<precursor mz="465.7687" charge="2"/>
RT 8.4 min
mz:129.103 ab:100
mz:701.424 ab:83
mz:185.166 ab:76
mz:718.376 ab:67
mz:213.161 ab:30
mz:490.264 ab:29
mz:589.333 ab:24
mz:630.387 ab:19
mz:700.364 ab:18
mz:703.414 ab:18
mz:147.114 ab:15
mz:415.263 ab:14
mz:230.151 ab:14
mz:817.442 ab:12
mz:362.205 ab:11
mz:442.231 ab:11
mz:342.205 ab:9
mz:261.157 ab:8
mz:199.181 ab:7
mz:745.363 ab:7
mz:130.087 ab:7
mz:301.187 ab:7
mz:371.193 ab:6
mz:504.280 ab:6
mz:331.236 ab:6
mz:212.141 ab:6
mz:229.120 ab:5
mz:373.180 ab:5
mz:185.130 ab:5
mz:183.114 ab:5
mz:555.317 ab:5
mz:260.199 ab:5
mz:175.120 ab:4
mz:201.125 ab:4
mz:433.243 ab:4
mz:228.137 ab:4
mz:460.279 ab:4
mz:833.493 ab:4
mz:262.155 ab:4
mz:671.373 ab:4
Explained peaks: 147.11 y1 +K | 261.16 y2 +N | 362.21 y3 +T | 433.24 y4 +A | 490.26 y5 +G | 589.33 y6 +V | 718.38 y7 +E | 817.44 y8 +V | 213.16 b2 +LV | 342.21 b3 +E | 129.10 y1-H2O | 130.09 y1-NH3 | 700.36 y7-H2O | 185.17 a2 | 201.13 internal-VE-CO | 228.14 internal-VGA | 229.12 internal-VE
Candidates, best first:
1. LVEVGATNK (confidence 99%)
Mods: none; Calculated monoisotopic mass: 929.5182 Da; Precursor error: +5.0 ppm; Explained intensity: 63%; Cleavages seen: 8 of 8; Protein match: L-seryl-tRNA(Sec) selenium transferase (selA, A0A8S0Y4G9); Location: 246-254; Protein's organism: Acididesulfobacillus acetoxydans; Neutral mass: 929.523 Da; Residues the ladder does not order: none
Probably mixed in: TKAGIEALK, charge 2, m/z 465.79; its peaks: 230.15 b2 | 260.20 y2 | 301.19 b3 | 331.24 y3 | 460.28 y4 | 630.39 y6 | 671.37 b7 | 701.42 y7

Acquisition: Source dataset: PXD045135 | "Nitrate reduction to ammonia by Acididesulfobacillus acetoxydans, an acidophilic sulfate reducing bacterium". Sample organism: Acididesulfobacillus acetoxydans. Conditions of this sample: strain: DSM 29876; material: cells; medium: anoxic basal medium with glycerol and yeast extract; time: mid-exponential phase; treatment: sulfate as electron acceptor (20 mM sulfate). Enzyme: trypsin. Fragmentation by HCD; spectra measured on Orbitrap Exploris 480.